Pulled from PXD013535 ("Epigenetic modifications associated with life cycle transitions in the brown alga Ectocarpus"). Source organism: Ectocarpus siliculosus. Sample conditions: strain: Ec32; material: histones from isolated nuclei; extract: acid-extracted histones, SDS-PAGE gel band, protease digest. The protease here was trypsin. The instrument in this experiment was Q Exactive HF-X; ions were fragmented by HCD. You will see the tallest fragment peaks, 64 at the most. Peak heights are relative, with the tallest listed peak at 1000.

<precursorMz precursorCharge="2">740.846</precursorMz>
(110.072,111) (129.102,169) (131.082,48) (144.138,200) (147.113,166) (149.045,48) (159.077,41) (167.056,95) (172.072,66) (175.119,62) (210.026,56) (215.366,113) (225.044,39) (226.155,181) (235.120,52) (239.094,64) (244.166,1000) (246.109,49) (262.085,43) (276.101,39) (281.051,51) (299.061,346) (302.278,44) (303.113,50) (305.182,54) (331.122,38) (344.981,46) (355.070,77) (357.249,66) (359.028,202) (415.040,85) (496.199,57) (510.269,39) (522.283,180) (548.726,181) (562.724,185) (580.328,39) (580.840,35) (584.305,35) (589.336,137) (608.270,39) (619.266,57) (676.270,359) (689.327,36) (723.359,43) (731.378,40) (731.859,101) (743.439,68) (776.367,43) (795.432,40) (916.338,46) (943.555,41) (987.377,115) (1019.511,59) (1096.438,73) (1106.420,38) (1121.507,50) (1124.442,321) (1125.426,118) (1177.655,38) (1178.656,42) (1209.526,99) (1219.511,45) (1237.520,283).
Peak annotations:
110.072	immonium H
129.102	y1-H2O
147.113	y1
226.155	y2-H2O
244.166	y2
331.122	b4
357.249	y3
510.269	y9++
562.724	b11++
619.266	b12++
795.432	y7
916.338	b9
987.377	b10
1019.511	y9
1096.438	a11
1106.420	b11-H2O
1124.442	b11
1209.526	a12
1219.511	b12-H2O
1237.520	b12
Sequence: GGDTMSHTEAHIPK [secure]
Modified residues: none
Calculated mass: 1479.6776 Da
Share of listed intensity explained: 46%
Backbone bonds with an ion: 8 of 13
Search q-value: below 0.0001
Protein match: Uncharacterized protein (Esi_0067_0079, D7G5T2)
Protein positions: 142-155
Species: Ectocarpus siliculosus